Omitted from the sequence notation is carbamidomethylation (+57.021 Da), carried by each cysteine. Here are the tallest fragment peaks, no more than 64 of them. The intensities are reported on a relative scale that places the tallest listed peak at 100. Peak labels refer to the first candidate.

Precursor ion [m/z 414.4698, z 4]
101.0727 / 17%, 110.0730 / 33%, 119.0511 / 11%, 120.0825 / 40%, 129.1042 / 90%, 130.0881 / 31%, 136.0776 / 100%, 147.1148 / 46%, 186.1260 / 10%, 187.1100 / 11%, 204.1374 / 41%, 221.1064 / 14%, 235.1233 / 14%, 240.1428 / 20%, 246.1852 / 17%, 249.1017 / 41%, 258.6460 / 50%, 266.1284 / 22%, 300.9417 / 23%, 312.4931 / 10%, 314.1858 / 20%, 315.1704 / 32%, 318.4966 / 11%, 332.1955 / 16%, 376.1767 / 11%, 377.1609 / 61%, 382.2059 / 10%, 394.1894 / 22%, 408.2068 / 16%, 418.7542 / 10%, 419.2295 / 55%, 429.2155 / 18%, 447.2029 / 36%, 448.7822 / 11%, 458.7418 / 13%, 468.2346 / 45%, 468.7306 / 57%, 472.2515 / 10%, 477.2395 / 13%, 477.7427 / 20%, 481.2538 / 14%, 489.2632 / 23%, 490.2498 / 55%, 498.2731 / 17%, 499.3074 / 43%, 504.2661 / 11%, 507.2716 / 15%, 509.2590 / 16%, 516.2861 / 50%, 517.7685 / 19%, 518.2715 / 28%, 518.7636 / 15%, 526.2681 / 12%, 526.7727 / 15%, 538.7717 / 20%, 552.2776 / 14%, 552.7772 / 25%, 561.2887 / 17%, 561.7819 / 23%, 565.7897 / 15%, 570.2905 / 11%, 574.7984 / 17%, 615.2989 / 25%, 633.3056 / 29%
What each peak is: 147.1148 [y1 +K], 204.1374 [y2 +G], 332.1955 [y3 +Q], 419.2295 [y4 +S], 516.2861 [y5 +P], 258.6460 [y5 2+], 477.7427 [y9 2+], 526.2681 [y10 2+ +P], 574.7984 [y11 2+ +P], 266.1284 [b2 +QH], 394.1894 [b3 +Q], 507.2716 [b4 +L], 477.2395 [b8 2+], 318.4966 [b8 3+], 526.7727 [b9 2+ +V], 570.2905 [b10 2+ +S], 129.1042 [y1-H2O], 130.0881 [y1-NH3], 186.1260 [y2-H2O], 187.1100 [y2-NH3], 314.1858 [y3-H2O], 315.1704 [y3-NH3], 498.2731 [y5-H2O], 468.7306 [y9-H2O 2+], 565.7897 [y11-H2O 2+], 249.1017 [b2-NH3], 376.1767 [b3-H2O], 377.1609 [b3-NH3], 489.2632 [b4-H2O], 490.2498 [b4-NH3], 468.2346 [b8-H2O 2+], 517.7685 [b9-H2O 2+], 561.2887 [b10-H2O 2+], 561.7819 [b10-NH3 2+], 101.0727 [a1], 235.1233 [int. PH], 447.2029 [int. PPHD], 633.3056 [int. PPHDVS], 110.0730 [imm H]
Match: QHQLPPHDVSPSQGK
Assignment confidence: confident
Chemical formula: C71H111N23O23 | Mass error: +16.8 ppm | Matched intensity: 68% | Bonds covered: 12 of 14 | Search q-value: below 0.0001 | Neutral mass: 1653.850 Da | Residues the ladder does not order: Q1-H2, H7-D8

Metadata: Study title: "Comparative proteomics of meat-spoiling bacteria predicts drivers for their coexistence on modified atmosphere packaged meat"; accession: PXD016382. The sample: material: bacterial cells; medium: meat simulation medium; time: exponential growth phase. Digested with trypsin. Spectra from Q Exactive HF-X, fragmentation method HCD.